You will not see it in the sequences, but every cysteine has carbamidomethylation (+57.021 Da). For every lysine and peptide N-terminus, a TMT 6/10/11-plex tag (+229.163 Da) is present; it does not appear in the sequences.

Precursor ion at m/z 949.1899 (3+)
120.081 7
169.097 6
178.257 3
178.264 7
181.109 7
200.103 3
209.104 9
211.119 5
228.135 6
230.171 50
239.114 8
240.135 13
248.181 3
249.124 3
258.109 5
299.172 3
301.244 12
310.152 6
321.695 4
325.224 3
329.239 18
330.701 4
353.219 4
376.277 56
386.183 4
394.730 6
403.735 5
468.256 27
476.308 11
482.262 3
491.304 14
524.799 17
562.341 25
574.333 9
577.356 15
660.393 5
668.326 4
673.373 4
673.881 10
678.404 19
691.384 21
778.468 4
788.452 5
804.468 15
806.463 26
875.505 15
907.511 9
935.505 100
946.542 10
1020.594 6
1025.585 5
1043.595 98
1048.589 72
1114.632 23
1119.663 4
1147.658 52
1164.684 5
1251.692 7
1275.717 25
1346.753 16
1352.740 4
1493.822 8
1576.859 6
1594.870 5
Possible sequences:
  VFTTQELVQAFTHAPAALEADK 99%
Theoretical neutral mass: 2844.5427 Da
Precursor mass error: +1.8 ppm
Explained intensity: 89%
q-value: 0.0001
Measured neutral mass: 2844.548 Da
Annotation:
| m/z | ion |
|---|---|
| 376.277 | y1+ |
| 491.304 | y2+ |
| 562.341 | y3+ |
| 691.384 | y4+ |
| 804.468 | y5+ |
| 875.505 | y6+ |
| 946.542 | y7+ |
| 1043.595 | y8+ |
| 1114.632 | y9+ |
| 1251.692 | y10+ |
| 1352.740 | y11+ |
| 329.239 | b1+ |
| 476.308 | b2+ |
| 577.356 | b3+ |
| 678.404 | b4+ |
| 806.463 | b5+ |
| 935.505 | b6+ |
| 1048.589 | b7+ |
| 1147.658 | b8+ |
| 1275.717 | b9+ |
| 1346.753 | b10+ |
| 1493.822 | b11+ |
| 1594.870 | b12+ |
| 673.373 | y4-H2O+ |
| 1025.585 | y8-H2O+ |
| 660.393 | b4-H2O+ |
| 788.452 | b5-H2O+ |
| 1576.859 | b12-H2O+ |
| 301.244 | a1+ |
| 778.468 | a5+ |
| 907.511 | a6+ |
| 1020.594 | a7+ |
| 1119.663 | a8+ |
| 169.097 | int. AP |
| 181.109 | int. HA-CO |
| 200.103 | int. QA |
| 209.104 | int. HA |
| 211.119 | int. TH-CO |
| 228.135 | int. VQ |
| 239.114 | int. TH |
| 240.135 | int. APA |
| 249.124 | int. FT |
| 258.109 | int. QE |
| 299.172 | int. VQA |
| 310.152 | int. THA |
| 353.219 | int. PAAL |
| 386.183 | int. FTH |
| 482.262 | int. PAALE |
| 120.081 | imm(F) |
| 230.171 | whole tag |

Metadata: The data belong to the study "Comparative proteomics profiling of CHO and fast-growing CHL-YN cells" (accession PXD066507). Sample origin: Cricetulus griseus. Conditions of this sample: tmt channels: CHO-K1-IgG cells, CHL-YN-IgG cells, lung tissue (triplicates); fraction: 24. The peptides result from digestion with trypsin. MS2 spectra: HCD, acquired on Orbitrap Fusion Lumos.